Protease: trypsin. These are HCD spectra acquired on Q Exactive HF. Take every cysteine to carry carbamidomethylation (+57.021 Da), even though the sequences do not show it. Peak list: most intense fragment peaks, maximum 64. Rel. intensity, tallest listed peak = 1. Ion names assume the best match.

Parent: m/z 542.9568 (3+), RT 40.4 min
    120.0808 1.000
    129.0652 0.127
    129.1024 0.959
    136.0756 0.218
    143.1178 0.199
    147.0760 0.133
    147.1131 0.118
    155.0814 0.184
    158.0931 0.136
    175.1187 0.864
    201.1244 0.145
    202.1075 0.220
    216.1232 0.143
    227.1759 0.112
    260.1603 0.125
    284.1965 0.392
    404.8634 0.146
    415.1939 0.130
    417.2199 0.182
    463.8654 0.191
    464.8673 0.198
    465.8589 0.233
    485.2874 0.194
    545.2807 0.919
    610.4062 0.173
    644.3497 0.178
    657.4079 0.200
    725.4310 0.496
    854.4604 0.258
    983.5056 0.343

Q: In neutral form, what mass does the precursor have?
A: By the relation M = (m/z − 1.00728) × 3, M is 1625.849 Da.

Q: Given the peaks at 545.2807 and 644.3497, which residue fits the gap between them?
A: It works out to 99.0690, which fits valine (V) (residue mass 99.0684).

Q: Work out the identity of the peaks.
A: 175.1187 y1; 417.2199 y4; 545.2807 y6; 644.3497 y7; 610.4062 b5; 725.4310 b6; 854.4604 b7; 983.5056 b8; 158.0931 y1-NH3

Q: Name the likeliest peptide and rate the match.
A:
#1 RINLLDEEVGAGGQR	0.99

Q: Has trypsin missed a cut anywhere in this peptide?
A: The missed-cleavage count is 1, with no cut after R1.